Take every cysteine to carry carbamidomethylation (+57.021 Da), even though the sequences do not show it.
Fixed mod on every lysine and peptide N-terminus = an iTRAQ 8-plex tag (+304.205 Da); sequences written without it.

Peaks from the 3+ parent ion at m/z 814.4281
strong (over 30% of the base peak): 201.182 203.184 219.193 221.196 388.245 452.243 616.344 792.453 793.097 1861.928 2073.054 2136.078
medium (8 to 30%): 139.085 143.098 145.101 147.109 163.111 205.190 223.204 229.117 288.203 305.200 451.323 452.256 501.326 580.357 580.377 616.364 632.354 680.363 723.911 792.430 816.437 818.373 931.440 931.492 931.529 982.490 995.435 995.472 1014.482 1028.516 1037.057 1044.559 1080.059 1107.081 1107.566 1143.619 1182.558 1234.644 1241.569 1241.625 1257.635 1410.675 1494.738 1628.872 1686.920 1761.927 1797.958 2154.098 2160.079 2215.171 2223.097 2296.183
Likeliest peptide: M(ox)LDAEDIVNTARPDEK
Confidence: 90%
Molecular formula: C89[13C]14H173N27[15N]2O36S | Calculated monoisotopic mass: 2440.2729 Da | Cleavages seen: 6 of 15 | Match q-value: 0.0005 | Species: Felis catus | Measured neutral mass: 2440.262 Da | Order not fixed by the main ion series: L2-D3, A4-D6, I7-R12, P13-D14
Fragment annotation: prec-CH4SO+++ at 793.10; b14 at 1861.93; b1 at 452.24; y4 at 792.43; y2 at 580.36; b6 at 995.47; y13 at 1761.93; b3-CH4SO at 616.36; y10++ at 723.91; b3 at 680.36; y1 at 451.32; b8-CH4SO at 1143.62; b12-H2O++ at 816.44; y5-NH3 at 931.53

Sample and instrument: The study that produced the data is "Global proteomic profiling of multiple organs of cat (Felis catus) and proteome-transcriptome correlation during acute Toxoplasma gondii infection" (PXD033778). Source organism: Felis catus. Sample details: time: 7 days post-infection. Digestion was done with trypsin. Instrument of acquisition: TripleTOF 5600.